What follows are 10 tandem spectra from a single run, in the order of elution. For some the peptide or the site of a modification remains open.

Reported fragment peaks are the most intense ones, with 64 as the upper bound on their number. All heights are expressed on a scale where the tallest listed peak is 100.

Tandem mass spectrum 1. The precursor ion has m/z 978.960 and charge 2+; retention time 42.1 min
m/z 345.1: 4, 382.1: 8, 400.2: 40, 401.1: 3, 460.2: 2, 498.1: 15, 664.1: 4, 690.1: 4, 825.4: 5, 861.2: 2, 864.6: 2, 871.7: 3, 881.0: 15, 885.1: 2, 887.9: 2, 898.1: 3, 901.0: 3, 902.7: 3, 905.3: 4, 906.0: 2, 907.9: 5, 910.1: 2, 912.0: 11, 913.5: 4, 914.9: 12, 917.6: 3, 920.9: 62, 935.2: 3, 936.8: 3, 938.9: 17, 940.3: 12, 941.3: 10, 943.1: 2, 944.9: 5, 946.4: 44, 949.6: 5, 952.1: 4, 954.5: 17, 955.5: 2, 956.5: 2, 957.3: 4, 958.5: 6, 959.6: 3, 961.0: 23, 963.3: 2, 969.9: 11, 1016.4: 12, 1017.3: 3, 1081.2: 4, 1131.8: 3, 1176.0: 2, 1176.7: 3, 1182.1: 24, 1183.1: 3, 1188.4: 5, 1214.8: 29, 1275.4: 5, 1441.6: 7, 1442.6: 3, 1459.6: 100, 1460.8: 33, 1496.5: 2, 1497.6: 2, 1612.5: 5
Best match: [TMT6plex]-ST[Phospho]PSSGDVQVTEDAVR
Confidence in the match: moderate
Could also be: [TMT6plex]-S[Phospho]TPSSGDVQVTEDAVR - very low
Precursor neutral mass: 1955.905 Da
Matched peaks (best match): 345.1 = y3, 460.2 = y4, 690.1 = y6, 1016.4 = y9, 1188.4 = y11, 1275.4 = y12, 1459.6 = y14, 498.1 = b2, 1612.5 = b13, 1441.6 = y14-H2O, 400.2 = b2-H3PO4, 664.1 = b4-H2O, 969.9 = precursor-H2O(2+), 401.1 = b2-H3PO4 iso1, 1017.3 = y9 iso1

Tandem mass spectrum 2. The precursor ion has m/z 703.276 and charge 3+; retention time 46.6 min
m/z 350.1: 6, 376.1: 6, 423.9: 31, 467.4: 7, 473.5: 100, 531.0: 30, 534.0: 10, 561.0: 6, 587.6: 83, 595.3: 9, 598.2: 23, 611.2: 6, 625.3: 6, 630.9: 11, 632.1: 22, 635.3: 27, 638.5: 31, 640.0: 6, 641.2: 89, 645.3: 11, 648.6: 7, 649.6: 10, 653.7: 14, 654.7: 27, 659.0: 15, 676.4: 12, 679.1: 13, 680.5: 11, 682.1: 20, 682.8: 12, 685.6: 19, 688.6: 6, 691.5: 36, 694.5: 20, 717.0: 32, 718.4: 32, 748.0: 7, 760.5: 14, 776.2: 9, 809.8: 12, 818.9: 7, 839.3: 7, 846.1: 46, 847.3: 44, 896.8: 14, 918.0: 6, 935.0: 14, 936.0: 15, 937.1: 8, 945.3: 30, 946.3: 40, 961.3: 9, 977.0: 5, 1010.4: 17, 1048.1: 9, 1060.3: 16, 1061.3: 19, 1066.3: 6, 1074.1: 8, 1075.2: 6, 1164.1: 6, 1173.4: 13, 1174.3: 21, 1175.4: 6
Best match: [TMT6plex]-AADTEEVDIDM[Oxidation]DS[Phospho]GDEA
Confidence in the match: high
Intensity explained: 26%
Precursor neutral mass: 2106.806 Da
Matched peaks: 935.0 = y8, 1048.1 = y9, 717.0 = b5, 846.1 = b6, 1060.3 = b8, 531.0 = b8(2+), 1173.4 = b9, 587.6 = b9(2+), 718.4 = b11(2+), 776.2 = b12(2+), 945.3 = b7 or b15(2+)

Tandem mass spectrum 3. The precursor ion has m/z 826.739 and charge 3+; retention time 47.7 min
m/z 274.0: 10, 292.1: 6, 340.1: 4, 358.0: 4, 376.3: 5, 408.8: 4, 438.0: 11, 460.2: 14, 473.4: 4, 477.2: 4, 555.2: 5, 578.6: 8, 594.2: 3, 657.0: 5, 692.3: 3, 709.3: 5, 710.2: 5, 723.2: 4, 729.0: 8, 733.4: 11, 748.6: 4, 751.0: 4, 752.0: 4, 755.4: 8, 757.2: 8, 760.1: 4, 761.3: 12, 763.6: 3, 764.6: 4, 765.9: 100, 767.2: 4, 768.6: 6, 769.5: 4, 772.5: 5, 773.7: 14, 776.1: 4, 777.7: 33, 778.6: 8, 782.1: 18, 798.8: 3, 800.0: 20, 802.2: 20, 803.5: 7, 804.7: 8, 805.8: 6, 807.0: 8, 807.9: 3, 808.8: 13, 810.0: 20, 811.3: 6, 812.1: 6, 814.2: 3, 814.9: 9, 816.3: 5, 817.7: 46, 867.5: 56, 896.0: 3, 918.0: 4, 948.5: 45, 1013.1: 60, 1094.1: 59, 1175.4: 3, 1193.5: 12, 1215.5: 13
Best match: [Acetyl]-APPVPGAVSGGS[Phospho]GEVDELFDVK[TMT6plex]
Confidence in the match: high
Could also be: [Acetyl]-APPVPGAVS[Phospho]GGSGEVDELFDVK[TMT6plex] - very low
Intensity explained: 22%
Precursor neutral mass: 2477.195 Da
Matched peaks (best match): 376.3 = y1, 1193.5 = y8, 773.7 = y11(2+), 802.2 = y12(2+), 814.9 = b17(2+), 782.1 = y13-H3PO4(2+), 765.9 = b17-H3PO4(2+), 896.0 = b19-H3PO4(2+)

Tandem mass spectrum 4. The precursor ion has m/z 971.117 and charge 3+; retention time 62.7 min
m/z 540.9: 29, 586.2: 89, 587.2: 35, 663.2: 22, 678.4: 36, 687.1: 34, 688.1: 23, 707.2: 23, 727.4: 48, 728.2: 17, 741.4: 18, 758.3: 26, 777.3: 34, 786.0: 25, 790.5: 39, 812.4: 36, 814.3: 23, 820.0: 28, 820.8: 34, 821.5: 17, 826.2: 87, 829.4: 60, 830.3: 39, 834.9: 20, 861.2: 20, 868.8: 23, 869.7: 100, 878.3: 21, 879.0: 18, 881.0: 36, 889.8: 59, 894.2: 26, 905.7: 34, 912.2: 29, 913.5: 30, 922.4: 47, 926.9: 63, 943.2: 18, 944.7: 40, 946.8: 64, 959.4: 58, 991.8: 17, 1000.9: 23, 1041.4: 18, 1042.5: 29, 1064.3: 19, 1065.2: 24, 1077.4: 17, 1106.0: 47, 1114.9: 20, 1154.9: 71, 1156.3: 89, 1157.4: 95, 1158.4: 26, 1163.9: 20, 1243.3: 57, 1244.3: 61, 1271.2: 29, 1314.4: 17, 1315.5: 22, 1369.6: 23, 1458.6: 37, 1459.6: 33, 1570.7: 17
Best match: [TMT6plex]-TSS[Phospho]VVEEHFQGSASPTEAATPAAGDR
Confidence in the match: low
Could also be: [TMT6plex]-TS[Phospho]SVVEEHFQGSASPTEAATPAAGDR - low; [TMT6plex]-T[Phospho]SSVVEEHFQGSASPTEAATPAAGDR - very low
Precursor neutral mass: 2910.329 Da
Matched peaks (best match): 586.2 = y6, 758.3 = y8, 829.4 = y9, 1458.6 = y16, 1000.9 = y20(2+), 1065.2 = y21(2+), 861.2 = y25(3+), 912.2 = b6, 727.4 = b10(2+), 834.9 = b13(2+), 926.9 = b15(2+), 1077.4 = b18(2+), 1369.6 = b25(2+), 540.9 = b8-H3PO4(2+), 678.4 = b10-H3PO4(2+), 1570.7 = b13-H3PO4, 786.0 = b13-H3PO4(2+), 878.3 = b14(2+) or b15-H3PO4(2+), 1041.4 = b7 or y11-H2O, 1114.9 = y22(2+) or b20-H3PO4(2+), 1163.9 = y23(2+) or b20(2+), 587.2 = y6 iso1, 830.3 = y9 iso1, 1459.6 = y16 iso1

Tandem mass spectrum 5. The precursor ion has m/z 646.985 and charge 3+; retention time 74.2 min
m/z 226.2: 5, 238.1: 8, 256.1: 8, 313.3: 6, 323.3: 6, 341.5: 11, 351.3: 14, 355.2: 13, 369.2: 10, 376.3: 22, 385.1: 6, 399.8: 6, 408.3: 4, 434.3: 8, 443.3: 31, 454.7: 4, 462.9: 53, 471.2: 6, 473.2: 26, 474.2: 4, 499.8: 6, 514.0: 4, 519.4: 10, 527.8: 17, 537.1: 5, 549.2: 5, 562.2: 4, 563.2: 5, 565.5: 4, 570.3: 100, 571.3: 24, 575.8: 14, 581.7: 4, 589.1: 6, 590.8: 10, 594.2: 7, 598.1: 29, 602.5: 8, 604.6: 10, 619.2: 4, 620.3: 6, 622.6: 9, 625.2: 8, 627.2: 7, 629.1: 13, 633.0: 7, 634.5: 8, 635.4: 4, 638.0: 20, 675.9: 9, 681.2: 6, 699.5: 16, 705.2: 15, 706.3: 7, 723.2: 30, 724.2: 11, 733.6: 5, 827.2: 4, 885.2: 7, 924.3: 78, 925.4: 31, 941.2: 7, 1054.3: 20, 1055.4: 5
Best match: [TMT6plex]-NYGS[Phospho]PLISGST[Phospho]PK[TMT6plex]
Confidence in the match: moderate
Could also be: [TMT6plex]-NYGS[Phospho]PLISGS[Phospho]TPK[TMT6plex] - very low; [TMT6plex]-NY[Phospho]GSPLISGST[Phospho]PK[TMT6plex] - very low; [TMT6plex]-NYGS[Phospho]PLIS[Phospho]GSTPK[TMT6plex] - very low
Precursor neutral mass: 1937.933 Da
Matched peaks (best match): 376.3 = y1, 473.2 = y2, 399.8 = y5(2+), 443.3 = y6(2+), 499.8 = y7(2+), 941.2 = b6, 471.2 = b6(2+), 1054.3 = b7, 527.8 = b7(2+), 434.3 = y6-H2O(2+), 590.8 = b9-H2O(2+), 594.2 = b10-H3PO4(2+), 474.2 = y2 iso1, 1055.4 = b7 iso1

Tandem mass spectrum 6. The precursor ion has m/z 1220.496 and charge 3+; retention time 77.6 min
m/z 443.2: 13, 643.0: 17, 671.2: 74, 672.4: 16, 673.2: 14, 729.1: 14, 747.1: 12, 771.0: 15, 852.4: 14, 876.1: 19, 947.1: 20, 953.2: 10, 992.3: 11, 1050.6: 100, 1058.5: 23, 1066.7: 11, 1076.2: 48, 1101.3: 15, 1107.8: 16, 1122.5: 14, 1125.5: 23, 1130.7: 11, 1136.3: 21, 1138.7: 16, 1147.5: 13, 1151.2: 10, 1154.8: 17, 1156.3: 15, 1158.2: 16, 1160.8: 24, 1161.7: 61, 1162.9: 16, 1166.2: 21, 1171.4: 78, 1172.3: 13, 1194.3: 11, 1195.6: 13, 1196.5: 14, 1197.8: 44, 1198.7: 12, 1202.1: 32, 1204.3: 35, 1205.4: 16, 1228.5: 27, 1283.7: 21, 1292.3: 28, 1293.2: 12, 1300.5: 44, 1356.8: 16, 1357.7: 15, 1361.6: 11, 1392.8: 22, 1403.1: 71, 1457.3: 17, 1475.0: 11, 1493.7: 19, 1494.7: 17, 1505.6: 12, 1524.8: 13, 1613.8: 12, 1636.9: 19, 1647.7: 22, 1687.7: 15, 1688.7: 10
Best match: [Acetyl]-M[Oxidation]EDPSEEAEQPSGDPGMGMDSVEAGDTT[Phospho]PPTK[TMT6plex]
Confidence in the match: high
Intensity explained: 39%
Precursor neutral mass: 3658.466 Da
Matched peaks: 671.2 = y4, 852.4 = y5, 1125.5 = y8, 1196.5 = y9, 1050.6 = y18(2+), 1107.8 = y19(2+), 1136.3 = y20(2+), 1228.5 = y22(2+), 1292.3 = y23(2+), 1356.8 = y24(2+), 1392.8 = y25(2+), 1457.3 = y26(2+), 1613.8 = y29(2+), 747.1 = b6, 876.1 = b7, 947.1 = b8, 1076.2 = b9, 1204.3 = b10, 729.1 = b6-H2O, 672.4 = y4 iso1, 1205.4 = b10 iso1

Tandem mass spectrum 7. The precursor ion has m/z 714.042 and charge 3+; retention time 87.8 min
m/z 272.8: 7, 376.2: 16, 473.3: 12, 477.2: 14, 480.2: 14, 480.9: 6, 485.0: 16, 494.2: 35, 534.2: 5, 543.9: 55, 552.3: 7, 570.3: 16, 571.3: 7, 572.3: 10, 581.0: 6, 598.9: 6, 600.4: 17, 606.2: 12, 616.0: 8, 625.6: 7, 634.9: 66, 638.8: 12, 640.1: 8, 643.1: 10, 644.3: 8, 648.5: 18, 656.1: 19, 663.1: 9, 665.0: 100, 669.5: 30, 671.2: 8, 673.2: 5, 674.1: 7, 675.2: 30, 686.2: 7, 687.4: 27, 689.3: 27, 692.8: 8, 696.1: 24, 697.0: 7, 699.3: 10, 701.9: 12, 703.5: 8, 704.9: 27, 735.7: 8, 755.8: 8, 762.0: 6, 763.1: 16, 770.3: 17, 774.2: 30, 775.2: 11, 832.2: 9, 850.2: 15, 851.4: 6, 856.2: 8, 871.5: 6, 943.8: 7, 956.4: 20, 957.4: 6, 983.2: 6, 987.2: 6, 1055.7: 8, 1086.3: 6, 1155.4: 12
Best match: [TMT6plex]-AYGIESHVLS[Phospho]PAETK[TMT6plex]
Confidence in the match: very high
Intensity explained: 44%
Precursor neutral mass: 2139.104 Da
Matched peaks: 376.2 = y1, 477.2 = y2, 606.2 = y3, 774.2 = y5, 689.3 = y10(2+), 763.1 = b5, 850.2 = b6, 987.2 = b7, 494.2 = b7(2+), 1086.3 = b8, 543.9 = b8(2+), 600.4 = b9(2+), 956.4 = y7-H3PO4, 704.9 = y11-H3PO4(2+), 871.5 = y14-H3PO4(2+), 634.9 = b10-H3PO4(2+), 675.2 = b10-H2O(2+) or b10-NH3(2+), 832.2 = b13(2+) or b6-H2O, 775.2 = y5 iso1, 851.4 = b6 iso1, 957.4 = y7-H3PO4 iso1

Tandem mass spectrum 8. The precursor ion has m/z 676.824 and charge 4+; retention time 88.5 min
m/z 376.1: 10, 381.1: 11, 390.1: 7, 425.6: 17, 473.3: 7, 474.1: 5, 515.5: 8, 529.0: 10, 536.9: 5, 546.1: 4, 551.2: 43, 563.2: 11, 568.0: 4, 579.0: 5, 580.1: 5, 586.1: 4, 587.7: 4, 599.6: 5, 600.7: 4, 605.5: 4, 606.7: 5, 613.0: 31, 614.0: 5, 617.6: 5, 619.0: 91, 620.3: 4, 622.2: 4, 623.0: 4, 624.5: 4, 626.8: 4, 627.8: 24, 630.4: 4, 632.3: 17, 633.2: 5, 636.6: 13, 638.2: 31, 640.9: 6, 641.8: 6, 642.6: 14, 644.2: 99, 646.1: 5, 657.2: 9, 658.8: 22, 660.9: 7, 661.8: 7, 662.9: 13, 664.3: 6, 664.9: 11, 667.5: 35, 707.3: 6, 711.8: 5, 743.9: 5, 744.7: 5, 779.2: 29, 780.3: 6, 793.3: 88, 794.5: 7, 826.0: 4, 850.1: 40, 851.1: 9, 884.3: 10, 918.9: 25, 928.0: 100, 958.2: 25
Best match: [TMT6plex]-DFASEAPTAPLSDAC[Carbamidomethyl]PLS[Phospho]PHRR
Confidence in the match: moderate
Could also be: [TMT6plex]-DFASEAPTAPLS[Phospho]DAC[Carbamidomethyl]PLSPHRR - very low
Precursor neutral mass: 2703.267 Da
Matched peaks (best match): 793.3 = y13(2+), 928.0 = y16(2+), 619.0 = y16(3+), 642.6 = y17(3+), 563.2 = b3, 779.2 = b5, 850.1 = b6, 425.6 = b6(2+), 918.9 = y16-H2O(2+), 632.3 = b4-H2O, 633.2 = b4-H2O iso1, 780.3 = b5 iso1, 851.1 = b6 iso1

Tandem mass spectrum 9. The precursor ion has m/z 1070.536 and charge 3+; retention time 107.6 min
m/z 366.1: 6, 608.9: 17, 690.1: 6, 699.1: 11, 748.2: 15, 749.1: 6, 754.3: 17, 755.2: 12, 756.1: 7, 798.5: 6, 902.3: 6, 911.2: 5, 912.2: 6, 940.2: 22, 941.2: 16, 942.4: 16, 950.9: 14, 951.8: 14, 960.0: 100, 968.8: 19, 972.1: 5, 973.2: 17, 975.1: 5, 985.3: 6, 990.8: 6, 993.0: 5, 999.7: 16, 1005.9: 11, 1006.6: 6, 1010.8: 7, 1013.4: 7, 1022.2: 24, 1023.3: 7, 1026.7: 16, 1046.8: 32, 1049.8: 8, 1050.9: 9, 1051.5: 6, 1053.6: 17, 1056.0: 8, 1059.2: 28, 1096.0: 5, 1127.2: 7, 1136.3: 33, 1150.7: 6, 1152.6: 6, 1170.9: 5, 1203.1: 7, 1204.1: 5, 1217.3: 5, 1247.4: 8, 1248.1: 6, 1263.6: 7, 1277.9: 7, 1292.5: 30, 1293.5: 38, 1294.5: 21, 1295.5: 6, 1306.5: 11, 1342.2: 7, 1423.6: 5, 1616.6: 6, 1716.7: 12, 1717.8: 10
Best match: [TMT6plex]-LGEQGPEPGPTPPQTPT[Phospho]PPST[Phospho]PPLAK[TMT6plex]
Confidence in the match: low
Could also be: [TMT6plex]-LGEQGPEPGPTPPQT[Phospho]PTPPST[Phospho]PPLAK[TMT6plex] - very low; [TMT6plex]-LGEQGPEPGPTPPQT[Phospho]PT[Phospho]PPSTPPLAK[TMT6plex] - very low; [TMT6plex]-LGEQGPEPGPTPPQTPT[Phospho]PPS[Phospho]TPPLAK[TMT6plex] - very low
Precursor neutral mass: 3208.586 Da
Matched peaks (best match): 754.3 = y5, 1022.2 = y7, 608.9 = y9(2+), 748.2 = y11(2+), 940.2 = b7, 1292.5 = b11, 699.1 = y10(2+) or y11-H3PO4(2+), 950.9 = y15-NH3(2+) or y15-H2O(2+), 941.2 = b7 iso1, 1023.3 = y7 iso1

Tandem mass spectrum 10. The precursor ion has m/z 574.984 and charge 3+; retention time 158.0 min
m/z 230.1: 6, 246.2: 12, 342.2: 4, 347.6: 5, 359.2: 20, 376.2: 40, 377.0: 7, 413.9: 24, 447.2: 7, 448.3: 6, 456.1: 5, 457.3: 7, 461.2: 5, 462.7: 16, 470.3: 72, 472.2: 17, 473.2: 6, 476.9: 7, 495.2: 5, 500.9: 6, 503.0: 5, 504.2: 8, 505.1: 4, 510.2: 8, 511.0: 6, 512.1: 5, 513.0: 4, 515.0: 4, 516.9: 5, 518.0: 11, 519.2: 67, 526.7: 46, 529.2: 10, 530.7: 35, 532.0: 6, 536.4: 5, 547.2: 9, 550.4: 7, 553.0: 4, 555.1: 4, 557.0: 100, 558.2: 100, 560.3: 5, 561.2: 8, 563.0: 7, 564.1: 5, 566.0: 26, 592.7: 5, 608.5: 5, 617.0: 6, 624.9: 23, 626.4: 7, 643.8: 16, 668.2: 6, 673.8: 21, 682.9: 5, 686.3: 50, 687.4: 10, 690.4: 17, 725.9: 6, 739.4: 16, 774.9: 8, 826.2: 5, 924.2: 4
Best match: [TMT6plex]-TPSS[Phospho]QNLLTLLAR
Confidence in the match: low
Could also be: [TMT6plex]-T[Phospho]PSSQNLLTLLAR - very low; [TMT6plex]-TPS[Phospho]SQNLLTLLAR - very low
Precursor neutral mass: 1721.930 Da
Matched peaks (best match): 246.2 = y2, 359.2 = y3, 472.2 = y4, 686.3 = y6, 457.3 = y8(2+), 462.7 = b6(2+), 519.2 = b7(2+), 739.4 = b11(2+), 774.9 = b12(2+), 413.9 = b6-H3PO4(2+), 470.3 = b7-H3PO4(2+), 510.2 = b7-H2O(2+), 526.7 = b8-H3PO4(2+), 673.8 = b10-H2O(2+), 690.4 = b11-H3PO4(2+), 725.9 = b12-H3PO4(2+), 473.2 = y4 iso1, 687.4 = y6 iso1

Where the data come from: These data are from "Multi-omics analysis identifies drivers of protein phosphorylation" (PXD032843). Organism of origin: Mus musculus. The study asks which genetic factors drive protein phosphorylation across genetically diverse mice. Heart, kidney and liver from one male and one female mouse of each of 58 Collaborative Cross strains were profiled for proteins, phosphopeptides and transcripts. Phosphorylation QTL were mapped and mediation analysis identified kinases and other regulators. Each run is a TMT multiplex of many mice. Conditions of this sample: strain: Collaborative Cross strains (mixed in multiplex); material: liver; treatment: fasted 6 hours; extract: Fe-NTA phosphopeptide enrichment; multiplexed samples: male and female mice of 58 Collaborative Cross strains plus pooled reference. Cleavage enzyme: trypsin. Precursor fragmentation: CID. Fragments were measured at unit resolution, so match them within 0.5 m/z.